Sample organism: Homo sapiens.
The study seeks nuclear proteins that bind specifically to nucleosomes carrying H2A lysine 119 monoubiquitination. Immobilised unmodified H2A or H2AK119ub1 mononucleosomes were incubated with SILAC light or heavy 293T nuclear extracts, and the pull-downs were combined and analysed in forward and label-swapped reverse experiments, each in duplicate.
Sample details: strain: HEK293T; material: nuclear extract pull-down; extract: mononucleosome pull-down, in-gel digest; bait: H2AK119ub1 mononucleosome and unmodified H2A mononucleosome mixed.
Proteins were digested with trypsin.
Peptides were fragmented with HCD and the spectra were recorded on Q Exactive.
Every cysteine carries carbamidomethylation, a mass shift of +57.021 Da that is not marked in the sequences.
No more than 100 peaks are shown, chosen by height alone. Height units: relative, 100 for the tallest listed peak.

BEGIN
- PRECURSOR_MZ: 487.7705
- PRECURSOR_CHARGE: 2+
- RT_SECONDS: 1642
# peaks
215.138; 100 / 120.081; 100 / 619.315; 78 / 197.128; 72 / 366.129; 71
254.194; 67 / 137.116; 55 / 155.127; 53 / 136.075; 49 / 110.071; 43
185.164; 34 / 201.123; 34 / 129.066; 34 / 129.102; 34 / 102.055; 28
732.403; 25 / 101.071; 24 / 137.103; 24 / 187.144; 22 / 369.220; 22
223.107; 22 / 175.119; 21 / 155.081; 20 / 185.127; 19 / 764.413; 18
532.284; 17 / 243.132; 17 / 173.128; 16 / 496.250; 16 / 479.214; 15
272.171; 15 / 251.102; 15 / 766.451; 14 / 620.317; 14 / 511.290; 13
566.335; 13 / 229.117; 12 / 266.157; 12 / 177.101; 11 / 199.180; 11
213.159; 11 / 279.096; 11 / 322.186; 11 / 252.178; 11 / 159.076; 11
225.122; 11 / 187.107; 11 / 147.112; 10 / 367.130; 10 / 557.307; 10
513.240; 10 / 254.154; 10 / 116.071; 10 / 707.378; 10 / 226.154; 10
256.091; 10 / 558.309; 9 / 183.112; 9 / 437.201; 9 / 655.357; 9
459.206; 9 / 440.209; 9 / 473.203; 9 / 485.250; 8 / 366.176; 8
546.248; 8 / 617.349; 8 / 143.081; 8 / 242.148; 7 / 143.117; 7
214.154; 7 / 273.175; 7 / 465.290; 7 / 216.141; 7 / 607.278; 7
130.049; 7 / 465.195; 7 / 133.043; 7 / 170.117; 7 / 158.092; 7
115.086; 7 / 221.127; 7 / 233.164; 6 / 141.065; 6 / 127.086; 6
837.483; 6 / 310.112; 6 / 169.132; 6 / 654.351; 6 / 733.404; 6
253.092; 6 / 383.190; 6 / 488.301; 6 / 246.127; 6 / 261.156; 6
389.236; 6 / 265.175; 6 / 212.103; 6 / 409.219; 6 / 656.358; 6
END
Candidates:
- EIISYDVK[Label:13C(6)15N(2)] (confidence 0.90)
Elemental formula: C38[13C]6H71N7[15N]2O15
Calculated mass: 973.5212 Da
Precursor mass error: +5.4 ppm
Intensity explained: 37%
Bonds covered: 6 of 7
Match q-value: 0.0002
Protein match: N-acylneuraminate cytidylyltransferase (CMAS, Q8NFW8)
Protein positions: 299-306
Protein's organism: Homo sapiens
Precursor neutral mass: 973.526 Da
Peak annotations: 155.127 -> y(1), 254.194 -> y(2), 369.220 -> y(3), 532.284 -> y(4), 619.315 -> y(5), 732.403 -> y(6), 243.132 -> b(2), 137.116 -> y(1)-H2O, 225.122 -> b(2)-H2O, 102.055 -> a(1), 215.138 -> a(2), 366.129 -> internal SYD, 465.195 -> internal SYDV, 479.214 -> internal ISYD, 136.075 -> imm(Y), 216.141 -> a(2)+i, 367.130 -> internal SYD+i, 620.317 -> y(5)+i, 733.404 -> y(6)+i